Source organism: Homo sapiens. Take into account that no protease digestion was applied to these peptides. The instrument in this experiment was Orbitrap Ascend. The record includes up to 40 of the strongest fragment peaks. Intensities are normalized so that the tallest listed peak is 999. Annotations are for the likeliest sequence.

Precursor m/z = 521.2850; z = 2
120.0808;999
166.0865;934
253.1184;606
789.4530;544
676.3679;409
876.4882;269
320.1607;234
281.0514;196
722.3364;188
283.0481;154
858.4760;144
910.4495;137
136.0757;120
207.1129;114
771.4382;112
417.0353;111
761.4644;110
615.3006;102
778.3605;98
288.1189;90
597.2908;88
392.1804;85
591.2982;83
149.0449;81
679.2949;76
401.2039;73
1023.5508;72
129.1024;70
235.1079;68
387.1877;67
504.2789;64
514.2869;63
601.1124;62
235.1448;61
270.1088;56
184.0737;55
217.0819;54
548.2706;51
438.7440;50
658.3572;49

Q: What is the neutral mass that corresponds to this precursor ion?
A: Take the m/z, subtract 1.00728, multiply what remains by 2, and you get 1040.555 Da.

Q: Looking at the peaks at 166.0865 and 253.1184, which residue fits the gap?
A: The residue mass of serine (S) is 87.0320, which matches the gap of 87.0319.

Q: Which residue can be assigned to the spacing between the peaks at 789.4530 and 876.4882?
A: The interval measures 87.0352 and matches serine (S), residue mass 87.0320.

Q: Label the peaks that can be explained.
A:
mz,ion
166.0865,y1
253.1184,y2
504.2789,b4
676.3679,b6
789.4530,b7
876.4882,b8
438.7440,b8^2
235.1079,y2-H2O
658.3572,b6-H2O
771.4382,b7-H2O
858.4760,b8-H2O
401.2039,internal LDTA
120.0808,Imm-F

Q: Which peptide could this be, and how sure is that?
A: KFLDTALSF
P(correct): 0.99
Probably mixed in: SEAVVEYVF, charge 2, m/z 521.76; its peaks: b2 217.0819, b3 288.1189, b4 387.1877, b6 615.3006, b7 778.3605